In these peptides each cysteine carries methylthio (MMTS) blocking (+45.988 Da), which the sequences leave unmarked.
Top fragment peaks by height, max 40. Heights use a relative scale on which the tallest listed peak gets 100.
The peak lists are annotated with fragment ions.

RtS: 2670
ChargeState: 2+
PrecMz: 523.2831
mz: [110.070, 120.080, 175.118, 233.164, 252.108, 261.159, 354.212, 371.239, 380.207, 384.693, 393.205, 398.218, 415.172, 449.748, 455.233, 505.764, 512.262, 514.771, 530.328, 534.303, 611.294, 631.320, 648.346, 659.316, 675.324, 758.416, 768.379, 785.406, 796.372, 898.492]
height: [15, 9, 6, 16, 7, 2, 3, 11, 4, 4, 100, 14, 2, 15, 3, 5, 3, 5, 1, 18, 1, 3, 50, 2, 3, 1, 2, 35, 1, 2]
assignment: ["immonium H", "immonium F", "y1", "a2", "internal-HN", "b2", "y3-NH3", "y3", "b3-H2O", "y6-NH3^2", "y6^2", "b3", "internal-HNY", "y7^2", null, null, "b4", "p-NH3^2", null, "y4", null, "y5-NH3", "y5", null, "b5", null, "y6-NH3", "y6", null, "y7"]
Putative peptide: FLHNYPVR
Probability correct: 99%
Elemental formula: C50H72N14O11
Theoretical neutral mass: 1044.5505 Da
Precursor error: +1.1 ppm
Bond coverage: 6 of 7
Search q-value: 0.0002
Measured neutral mass: 1044.552 Da
Residues the ladder does not order: P6-V7

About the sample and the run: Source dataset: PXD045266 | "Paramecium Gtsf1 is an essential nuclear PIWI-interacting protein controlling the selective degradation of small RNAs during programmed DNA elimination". This one is from Paramecium triaurelia. Conditions of this sample: strain: 51; material: whole cells; time: about 1.5 h before onset of autogamy; extract: anti-FLAG immunoprecipitation. Digestion was done with trypsin. Instrument: LTQ Orbitrap Elite.